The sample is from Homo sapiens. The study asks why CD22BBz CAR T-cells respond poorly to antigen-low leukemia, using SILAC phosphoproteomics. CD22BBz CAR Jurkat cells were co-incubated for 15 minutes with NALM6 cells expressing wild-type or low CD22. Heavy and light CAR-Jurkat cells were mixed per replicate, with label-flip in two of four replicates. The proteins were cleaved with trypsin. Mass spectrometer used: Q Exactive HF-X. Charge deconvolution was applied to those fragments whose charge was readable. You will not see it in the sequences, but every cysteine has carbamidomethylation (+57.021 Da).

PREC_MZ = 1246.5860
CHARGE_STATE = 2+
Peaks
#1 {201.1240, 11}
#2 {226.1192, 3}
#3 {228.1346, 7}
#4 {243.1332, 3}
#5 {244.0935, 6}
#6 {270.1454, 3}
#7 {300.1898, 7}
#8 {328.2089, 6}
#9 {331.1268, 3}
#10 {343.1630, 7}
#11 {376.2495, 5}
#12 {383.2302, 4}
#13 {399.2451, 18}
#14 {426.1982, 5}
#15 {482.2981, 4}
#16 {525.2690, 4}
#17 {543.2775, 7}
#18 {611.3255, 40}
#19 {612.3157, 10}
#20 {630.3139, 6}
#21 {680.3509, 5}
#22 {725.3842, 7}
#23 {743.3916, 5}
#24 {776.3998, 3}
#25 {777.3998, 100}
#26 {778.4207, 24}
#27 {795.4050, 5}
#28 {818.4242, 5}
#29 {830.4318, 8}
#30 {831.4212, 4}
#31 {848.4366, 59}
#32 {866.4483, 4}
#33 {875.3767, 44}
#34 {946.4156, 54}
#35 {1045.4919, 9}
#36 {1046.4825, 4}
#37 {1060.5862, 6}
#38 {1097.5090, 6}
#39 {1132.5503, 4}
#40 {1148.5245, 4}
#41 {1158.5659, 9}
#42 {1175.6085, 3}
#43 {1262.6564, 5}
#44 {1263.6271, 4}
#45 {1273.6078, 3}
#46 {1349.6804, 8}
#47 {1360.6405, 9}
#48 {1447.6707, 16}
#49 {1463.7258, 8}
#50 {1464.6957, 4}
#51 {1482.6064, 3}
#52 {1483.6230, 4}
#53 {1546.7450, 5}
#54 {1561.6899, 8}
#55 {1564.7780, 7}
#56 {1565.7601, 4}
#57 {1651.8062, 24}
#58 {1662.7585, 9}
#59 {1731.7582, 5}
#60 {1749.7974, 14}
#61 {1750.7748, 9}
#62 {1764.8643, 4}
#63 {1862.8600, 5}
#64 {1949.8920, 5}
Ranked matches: {"SLVQDSLSTNSSDLVAPS[Phospho]PDAFR[Label:13C(6)]": "99%"}
Modified residues: phosphorylation on S18 and a heavy SILAC label on R23; Elemental formula: C96[13C]6H165N28O42P; Precursor mass error: -0.0 ppm; Intensity explained: 82%; Bonds covered: 16 of 22; From protein: TP53-binding protein 1 (TP53BP1, Q12888); Organism: Homo sapiens; Order not shown by the fragments: S1-L2, Q4-D5, N10-S11, P17-S18, P19-D20, F22-R23
Explained peaks: 201.1240 -> b2, 228.1346 -> internal VQ, 244.0935 -> internal QD, 300.1898 -> b3, 328.2089 -> y2, 331.1268 -> internal QDS, 343.1630 -> internal VQD, 399.2451 -> y3, 525.2690 -> b5-H2O, 543.2775 -> b5, 611.3255 -> y5, 630.3139 -> b6, 680.3509 -> y6-H3PO4, 725.3842 -> b7-H2O, 743.3916 -> b7, 777.3998 -> y7-H3PO4, 830.4318 -> b8, 848.4366 -> y8-H3PO4, 875.3767 -> y7, 946.4156 -> y8, 1045.4919 -> y9, 1060.5862 -> y10-H3PO4, 1132.5503 -> b11, 1158.5659 -> y10, 1175.6085 -> y11-H3PO4, 1262.6564 -> y12-H3PO4, 1273.6078 -> y11, 1349.6804 -> y13-H3PO4, 1360.6405 -> y12, 1447.6707 -> b14, 1463.7258 -> y14-H3PO4, 1546.7450 -> b15, 1561.6899 -> y14, 1564.7780 -> y15-H3PO4, 1651.8062 -> y16-H3PO4, 1662.7585 -> y15, 1731.7582 -> y16-H2O, 1749.7974 -> y16, 1764.8643 -> y17-H3PO4, 1862.8600 -> y17, 1949.8920 -> y18